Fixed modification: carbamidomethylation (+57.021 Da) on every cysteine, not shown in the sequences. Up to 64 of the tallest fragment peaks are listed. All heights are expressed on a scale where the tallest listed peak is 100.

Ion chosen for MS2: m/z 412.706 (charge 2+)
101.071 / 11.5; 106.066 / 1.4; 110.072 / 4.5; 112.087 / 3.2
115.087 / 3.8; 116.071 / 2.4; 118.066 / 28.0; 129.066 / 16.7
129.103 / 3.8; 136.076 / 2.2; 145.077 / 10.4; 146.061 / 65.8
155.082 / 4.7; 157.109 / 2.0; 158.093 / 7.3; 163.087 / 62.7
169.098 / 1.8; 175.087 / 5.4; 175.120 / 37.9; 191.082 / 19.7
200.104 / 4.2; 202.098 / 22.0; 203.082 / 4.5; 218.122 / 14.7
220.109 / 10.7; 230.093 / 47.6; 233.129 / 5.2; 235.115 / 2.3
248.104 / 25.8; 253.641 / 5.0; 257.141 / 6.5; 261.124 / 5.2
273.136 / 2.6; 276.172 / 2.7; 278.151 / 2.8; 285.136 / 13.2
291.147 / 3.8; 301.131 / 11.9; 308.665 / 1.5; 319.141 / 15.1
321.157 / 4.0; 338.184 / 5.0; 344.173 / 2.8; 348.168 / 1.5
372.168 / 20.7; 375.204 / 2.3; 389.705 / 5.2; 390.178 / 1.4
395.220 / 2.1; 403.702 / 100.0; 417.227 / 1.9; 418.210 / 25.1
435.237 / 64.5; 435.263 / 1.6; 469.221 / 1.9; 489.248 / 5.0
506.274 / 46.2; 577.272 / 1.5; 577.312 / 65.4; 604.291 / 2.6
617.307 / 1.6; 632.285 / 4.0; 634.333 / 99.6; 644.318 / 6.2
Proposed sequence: W(kyn)GAAPYR
Probability: 0.90
Modifications: oxidation to kynurenine on W1
Calculated mass: 823.3977 Da
Intensity explained: 75%
Cleavages seen: 6 of 6
Species: Mus musculus
Observed mass: 823.397 Da
Labelled peaks: 175.120 = y1 +R, 338.184 = y2 +Y, 435.237 = y3 +P, 506.274 = y4 +A, 253.641 = y4(2+), 577.312 = y5 +A, 634.333 = y6 +G, 248.104 = b2 +W(kyn)G, 319.141 = b3 +A, 390.178 = b4 +A, 157.109 = y1-H2O, 158.093 = y1-NH3, 321.157 = y2-NH3, 417.227 = y3-H2O, 418.210 = y3-NH3, 489.248 = y4-NH3, 617.307 = y6-NH3, 230.093 = b2-H2O, 301.131 = b3-H2O, 372.168 = b4-H2O, 469.221 = b5-H2O, 632.285 = b6-H2O, 163.087 = a1, 220.109 = a2, 291.147 = a3, 403.702 = p-H2O(2+), 101.071 = int. GA-CO, 129.066 = int. GA, 169.098 = int. AP, 200.104 = int. GAA, 233.129 = int. PY-CO, 261.124 = int. PY, 112.087 = R-NH3 immonium, 136.076 = Y immonium

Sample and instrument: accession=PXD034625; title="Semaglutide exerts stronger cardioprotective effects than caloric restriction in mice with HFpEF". The sample was prepared from Mus musculus. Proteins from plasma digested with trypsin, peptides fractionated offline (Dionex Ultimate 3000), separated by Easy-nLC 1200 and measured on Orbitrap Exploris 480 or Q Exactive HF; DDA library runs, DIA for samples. The sample: material: blood plasma. Protein cleavage by trypsin. Spectra were acquired by HCD fragmentation.